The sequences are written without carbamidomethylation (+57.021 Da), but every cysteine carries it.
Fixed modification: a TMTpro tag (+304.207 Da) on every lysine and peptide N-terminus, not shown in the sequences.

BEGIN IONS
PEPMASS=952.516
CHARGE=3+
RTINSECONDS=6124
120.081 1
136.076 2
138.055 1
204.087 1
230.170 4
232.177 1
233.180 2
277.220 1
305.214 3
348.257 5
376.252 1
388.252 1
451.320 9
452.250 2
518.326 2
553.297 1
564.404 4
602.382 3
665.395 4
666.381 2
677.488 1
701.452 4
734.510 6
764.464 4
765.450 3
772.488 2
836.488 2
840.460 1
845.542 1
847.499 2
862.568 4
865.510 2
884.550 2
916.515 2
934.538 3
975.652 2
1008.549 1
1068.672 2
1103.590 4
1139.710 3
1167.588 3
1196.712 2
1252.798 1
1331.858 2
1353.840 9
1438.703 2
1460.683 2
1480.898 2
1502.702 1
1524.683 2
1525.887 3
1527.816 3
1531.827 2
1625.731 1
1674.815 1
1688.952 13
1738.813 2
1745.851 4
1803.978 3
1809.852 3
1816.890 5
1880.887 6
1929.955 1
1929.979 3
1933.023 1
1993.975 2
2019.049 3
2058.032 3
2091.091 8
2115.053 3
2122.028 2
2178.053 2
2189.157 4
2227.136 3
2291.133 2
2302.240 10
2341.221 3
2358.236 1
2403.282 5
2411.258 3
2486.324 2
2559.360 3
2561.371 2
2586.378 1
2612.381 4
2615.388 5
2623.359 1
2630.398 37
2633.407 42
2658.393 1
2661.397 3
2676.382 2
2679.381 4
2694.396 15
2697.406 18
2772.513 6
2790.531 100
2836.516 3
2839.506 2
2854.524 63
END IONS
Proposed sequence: M[+15.9949]TLVASEDYGDTLAAIQGLLK and a sodium ion in place of a proton (+21.982 Da), position not fixed by the fragments
Estimated confidence: 90%
Precursor neutral mass: 2854.526 Da
Explained peaks:
- Imm-Y, 136.076
- whole tag, 305.214
- y1, 451.320
- b1, 452.250
- b2, 553.297
- y2, 564.404
- b3-CH4SO, 602.382
- b3, 666.381
- y3, 677.488
- b4-CH4SO, 701.452
- y4, 734.510
- b4, 765.450
- b5-CH4SO, 772.488
- b5, 836.488
- y5-NH3, 845.542
- y5, 862.568
- y6, 975.652
- b8-CH4SO, 1103.590
- b8, 1167.588
- y10, 1331.858
- b11-CH4SO, 1460.683
- b11, 1524.683
- y12, 1525.887
- b12, 1625.731
- b13-CH4SO, 1674.815
- y13, 1688.952
- b13, 1738.813
- b14-CH4SO, 1745.851
- y14, 1803.978
- b14, 1809.852
- b15-CH4SO, 1816.890
- b15, 1880.887
- b16-CH4SO, 1929.979
- y15, 1933.023
- b16, 1993.975
- b17-CH4SO, 2058.032
- y17, 2091.091
- b18-CH4SO, 2115.053
- b17, 2122.028
- b20-CH4SO, 2341.221

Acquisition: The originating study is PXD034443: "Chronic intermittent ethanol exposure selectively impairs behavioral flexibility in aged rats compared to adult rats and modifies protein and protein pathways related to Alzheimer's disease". Sample from Rattus norvegicus. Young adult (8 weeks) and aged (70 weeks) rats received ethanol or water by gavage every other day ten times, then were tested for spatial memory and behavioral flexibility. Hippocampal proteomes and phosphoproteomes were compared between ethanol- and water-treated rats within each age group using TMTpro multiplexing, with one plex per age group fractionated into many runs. The protein sample was treated with trypsin for digestion. Recorded on Q Exactive HF.